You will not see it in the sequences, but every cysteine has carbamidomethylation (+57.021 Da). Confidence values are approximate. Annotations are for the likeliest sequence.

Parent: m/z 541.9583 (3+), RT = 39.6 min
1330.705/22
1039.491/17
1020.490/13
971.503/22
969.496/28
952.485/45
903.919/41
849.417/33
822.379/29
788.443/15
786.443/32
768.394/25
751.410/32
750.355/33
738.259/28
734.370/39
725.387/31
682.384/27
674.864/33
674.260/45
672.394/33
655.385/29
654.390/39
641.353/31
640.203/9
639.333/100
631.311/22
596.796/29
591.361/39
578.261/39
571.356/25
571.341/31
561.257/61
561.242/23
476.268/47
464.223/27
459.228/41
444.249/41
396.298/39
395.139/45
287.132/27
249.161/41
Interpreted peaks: y4 = 476.27, b5 = 571.34, y5 = 639.33, b6-H2O = 654.39, b6 = 672.39, b12++ = 674.86, y6-NH3 = 750.36, b7 = 786.44, y8 = 952.49, b12-H2O = 1330.71
Putative peptide: KISIETNAQYISEK (probable)
Formula: C71H118N18O25 | Share of listed intensity explained: 29% | Cleavages seen: 6 of 13 | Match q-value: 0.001 | Observed mass: 1622.853 Da

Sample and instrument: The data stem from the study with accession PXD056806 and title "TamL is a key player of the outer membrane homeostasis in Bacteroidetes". Sample source (organism): Flavobacterium johnsoniae. Sample details: medium: CYE medium. The digesting enzyme was trypsin. The peptides were measured on timsTOF Pro.